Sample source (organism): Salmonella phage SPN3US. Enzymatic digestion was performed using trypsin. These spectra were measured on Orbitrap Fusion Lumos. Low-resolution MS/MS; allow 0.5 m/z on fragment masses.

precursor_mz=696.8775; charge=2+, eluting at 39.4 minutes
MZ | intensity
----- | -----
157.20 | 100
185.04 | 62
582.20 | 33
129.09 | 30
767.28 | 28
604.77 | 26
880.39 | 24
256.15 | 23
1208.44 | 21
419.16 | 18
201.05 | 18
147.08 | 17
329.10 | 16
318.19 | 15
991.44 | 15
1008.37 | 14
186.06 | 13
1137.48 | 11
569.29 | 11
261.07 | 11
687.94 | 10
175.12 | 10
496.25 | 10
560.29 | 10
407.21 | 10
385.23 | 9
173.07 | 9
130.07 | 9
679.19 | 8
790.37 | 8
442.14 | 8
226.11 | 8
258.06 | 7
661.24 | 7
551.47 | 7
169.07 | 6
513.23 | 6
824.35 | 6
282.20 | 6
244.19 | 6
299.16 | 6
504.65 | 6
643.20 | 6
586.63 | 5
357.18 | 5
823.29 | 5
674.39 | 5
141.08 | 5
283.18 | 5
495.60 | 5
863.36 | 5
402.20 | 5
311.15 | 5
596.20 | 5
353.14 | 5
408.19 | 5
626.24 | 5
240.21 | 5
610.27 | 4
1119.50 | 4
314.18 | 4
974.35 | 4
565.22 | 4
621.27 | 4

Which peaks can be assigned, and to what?
mz,ion
147.08,y1
261.07,y2
318.19,y3
419.16,y4
582.20,y5
767.28,y6
880.39,y7
1008.37,y8
504.65,y8^2
1137.48,y9
569.29,y9^2
1208.44,y10
604.77,y10^2
661.24,y11^2
185.04,b2
256.15,b3
385.23,b4
513.23,b5
626.24,b6
974.35,b8
129.09,y1-18
402.20,y4-17
565.22,y5-17
863.36,y7-17
991.44,y8-17
1119.50,y9-18
560.29,y9-18^2
496.25,b5-17
157.20,a2
357.18,a4
687.94,prec-18^2

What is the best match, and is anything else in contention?
#1 AIAEQLK[+57.0215]YTGNK [0.90]

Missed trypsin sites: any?
None.

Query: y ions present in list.
y1, y2, y3, y4, y5, y6, y7, y8, y9, y10 and y11.